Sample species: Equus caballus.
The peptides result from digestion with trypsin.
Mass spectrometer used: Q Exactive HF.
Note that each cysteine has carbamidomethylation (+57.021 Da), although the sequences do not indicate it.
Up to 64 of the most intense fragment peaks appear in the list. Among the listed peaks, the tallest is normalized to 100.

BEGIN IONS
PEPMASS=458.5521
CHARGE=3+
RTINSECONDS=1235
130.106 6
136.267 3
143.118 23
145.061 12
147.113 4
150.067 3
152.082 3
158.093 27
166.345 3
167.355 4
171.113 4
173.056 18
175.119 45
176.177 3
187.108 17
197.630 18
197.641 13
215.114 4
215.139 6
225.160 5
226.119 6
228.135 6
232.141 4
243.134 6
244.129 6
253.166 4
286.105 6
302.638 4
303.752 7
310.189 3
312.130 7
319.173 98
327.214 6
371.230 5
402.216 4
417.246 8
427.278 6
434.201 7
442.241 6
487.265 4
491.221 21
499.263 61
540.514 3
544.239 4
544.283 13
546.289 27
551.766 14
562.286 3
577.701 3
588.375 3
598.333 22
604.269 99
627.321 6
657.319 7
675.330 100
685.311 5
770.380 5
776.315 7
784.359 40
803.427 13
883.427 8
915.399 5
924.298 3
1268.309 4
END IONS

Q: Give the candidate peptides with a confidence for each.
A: GDVGIRGDP(+15.99)GDSGR
ID confidence: 90%
Next best: none found

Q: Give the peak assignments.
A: 604.269: y6; 319.173: y3; 175.119: y1; 158.093: y1-NH3; 143.118: internal-GI-CO; 598.333: b6; 491.221: y5; 173.056: b2; 551.766: y11(2+); 145.061: a2; 883.427: b9; 434.201: y4; 776.315: y8; 442.241: internal-IRGD; 244.129: a3; 327.214: internal-GIR; 286.105: internal-GDP(+15.99); 915.399: y9-NH3; 770.380: b8; 215.114: y2-NH3; 302.638: y6(2+); 171.113: internal-GI; 232.141: y2